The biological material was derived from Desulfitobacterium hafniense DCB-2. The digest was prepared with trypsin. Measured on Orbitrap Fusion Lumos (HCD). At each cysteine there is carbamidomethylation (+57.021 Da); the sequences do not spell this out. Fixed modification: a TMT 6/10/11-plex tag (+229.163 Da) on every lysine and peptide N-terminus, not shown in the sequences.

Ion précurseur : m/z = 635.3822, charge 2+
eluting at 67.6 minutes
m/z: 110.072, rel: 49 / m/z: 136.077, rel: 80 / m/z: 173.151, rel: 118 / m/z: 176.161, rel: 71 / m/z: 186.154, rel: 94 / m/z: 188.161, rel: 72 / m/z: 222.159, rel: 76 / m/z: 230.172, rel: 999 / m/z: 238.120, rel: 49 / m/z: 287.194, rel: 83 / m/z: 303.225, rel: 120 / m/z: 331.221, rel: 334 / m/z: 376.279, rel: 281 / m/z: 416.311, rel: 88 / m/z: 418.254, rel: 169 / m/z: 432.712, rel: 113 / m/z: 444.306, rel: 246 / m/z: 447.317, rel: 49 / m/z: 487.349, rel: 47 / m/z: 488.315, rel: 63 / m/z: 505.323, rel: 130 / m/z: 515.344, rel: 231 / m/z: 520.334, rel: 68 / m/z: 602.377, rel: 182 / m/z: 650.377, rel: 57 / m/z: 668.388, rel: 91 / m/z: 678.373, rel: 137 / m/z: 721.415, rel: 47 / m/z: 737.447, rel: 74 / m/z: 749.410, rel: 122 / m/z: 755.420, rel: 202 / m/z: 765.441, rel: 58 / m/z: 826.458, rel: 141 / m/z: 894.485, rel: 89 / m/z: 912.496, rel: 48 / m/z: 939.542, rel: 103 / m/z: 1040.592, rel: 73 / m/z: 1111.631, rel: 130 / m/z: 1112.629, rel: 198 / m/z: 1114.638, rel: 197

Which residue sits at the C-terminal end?
Lysine [K].

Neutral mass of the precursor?
From (m/z − 1.00728) × 2 we get 1268.750 Da.

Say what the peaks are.
376.279 (y1) | 505.323 (y2) | 668.388 (y3) | 755.420 (y4) | 826.458 (y5) | 939.542 (y6) | 331.221 (b1) | 444.306 (b2) | 515.344 (b3) | 602.377 (b4) | 765.441 (b5) | 894.485 (b6) | 650.377 (y3-H2O) | 303.225 (a1) | 416.311 (a2) | 487.349 (a3) | 737.447 (a5) | 136.077 (Y immonium) | 230.172 (tag ion)

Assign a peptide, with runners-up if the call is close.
{"TLASYEK": "99%"}

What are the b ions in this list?
b1, b2, b3, b4, b5 and b6.

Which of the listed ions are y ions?
y1, y2, y3, y4, y5 and y6.

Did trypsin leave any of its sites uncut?
Missed sites: 0.

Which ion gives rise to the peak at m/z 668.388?
That peak, m/z 668.388, is y3: the last 3 residues (YEK), charge 1+.